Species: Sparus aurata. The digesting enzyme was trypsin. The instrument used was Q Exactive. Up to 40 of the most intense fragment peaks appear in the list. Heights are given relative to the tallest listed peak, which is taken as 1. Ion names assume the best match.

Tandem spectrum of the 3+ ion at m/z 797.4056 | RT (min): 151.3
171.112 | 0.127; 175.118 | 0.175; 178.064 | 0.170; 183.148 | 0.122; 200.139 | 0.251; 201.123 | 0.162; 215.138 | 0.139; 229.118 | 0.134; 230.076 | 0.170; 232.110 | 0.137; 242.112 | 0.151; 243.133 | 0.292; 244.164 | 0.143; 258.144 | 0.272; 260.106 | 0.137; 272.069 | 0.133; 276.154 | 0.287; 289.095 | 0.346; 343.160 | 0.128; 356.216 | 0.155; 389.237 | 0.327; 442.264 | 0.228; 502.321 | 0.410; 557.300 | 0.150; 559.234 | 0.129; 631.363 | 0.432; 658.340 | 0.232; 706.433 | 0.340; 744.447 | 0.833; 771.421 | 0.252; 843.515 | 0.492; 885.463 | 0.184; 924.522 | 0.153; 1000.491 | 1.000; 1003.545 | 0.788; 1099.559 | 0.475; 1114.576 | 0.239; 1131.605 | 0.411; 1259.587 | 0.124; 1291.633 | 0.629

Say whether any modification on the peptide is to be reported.
Yes, report carbamidomethylation on C11 and carbamidomethylation on C13.

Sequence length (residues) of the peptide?
It contains 20 residues.

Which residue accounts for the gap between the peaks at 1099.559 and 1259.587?
Delta = 160.028; match: cysteine (C) with carbamidomethylation (residue mass 160.031).

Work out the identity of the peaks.
200.139 (b2), 215.138 (IE-CO internal), 230.076 (ND internal), 232.110 (VC[Carbamidomethyl]-CO internal), 243.133 (IE internal), 258.144 (y2-H2O), 260.106 (VC[Carbamidomethyl] internal), 276.154 (y2), 289.095 (C[Carbamidomethyl]Q internal), 343.160 (LND internal), 356.216 (LEL internal), 389.237 (y3), 442.264 (b4), 502.321 (y4), 557.300 (y9-H2O++), 631.363 (y5), 658.340 (b6), 744.447 (y6), 771.421 (b7), 843.515 (y7), 885.463 (b8), 1000.491 (b9), 1003.545 (y8), 1099.559 (b10), 1114.576 (y9-NH3), 1131.605 (y9), 1259.587 (b11), 1291.633 (y10)

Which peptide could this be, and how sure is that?
AKIESELNDVC[Carbamidomethyl]QC[Carbamidomethyl]VLELLEK
ID confidence: firm